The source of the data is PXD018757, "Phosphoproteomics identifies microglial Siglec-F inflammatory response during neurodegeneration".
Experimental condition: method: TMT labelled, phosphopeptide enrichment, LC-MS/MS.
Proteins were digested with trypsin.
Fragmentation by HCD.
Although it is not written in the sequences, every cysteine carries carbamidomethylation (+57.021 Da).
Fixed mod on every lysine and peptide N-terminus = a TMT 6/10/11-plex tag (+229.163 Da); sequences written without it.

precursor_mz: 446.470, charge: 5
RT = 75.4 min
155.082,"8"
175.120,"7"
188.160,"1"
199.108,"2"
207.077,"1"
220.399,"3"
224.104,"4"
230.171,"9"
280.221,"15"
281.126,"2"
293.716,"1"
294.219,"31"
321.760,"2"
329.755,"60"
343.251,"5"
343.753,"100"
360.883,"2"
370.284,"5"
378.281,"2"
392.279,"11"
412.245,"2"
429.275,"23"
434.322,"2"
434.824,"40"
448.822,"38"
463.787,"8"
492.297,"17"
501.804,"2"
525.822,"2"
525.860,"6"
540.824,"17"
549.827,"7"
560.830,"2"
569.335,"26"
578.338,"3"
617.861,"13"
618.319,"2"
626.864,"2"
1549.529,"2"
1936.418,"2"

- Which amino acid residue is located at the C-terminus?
  That is arginine (R).

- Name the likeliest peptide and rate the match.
  KVPLPGPGS[+79.9663]PEVKR
Confidence: very high
Alternative assignments: nothing close

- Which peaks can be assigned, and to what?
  [(155.082, "internal PG"), (175.120, "y1"), (230.171, "whole tag"), (294.219, "b1++"), (343.753, "b2++"), (392.279, "b3++"), (429.275, "y5++"), (448.822, "b4++"), (463.787, "y6-H3PO4++"), (492.297, "y7-H3PO4++"), (525.860, "b6++"), (540.824, "y8-H3PO4++"), (569.335, "y9-H3PO4++"), (617.861, "y10-H3PO4++"), (618.319, "y9++")]

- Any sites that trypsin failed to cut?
  Missed cleavage count: 2; located after K1 and K13.

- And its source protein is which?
  Caskin-1 (Caskin1, Q6P9K8), residues 1251 to 1264.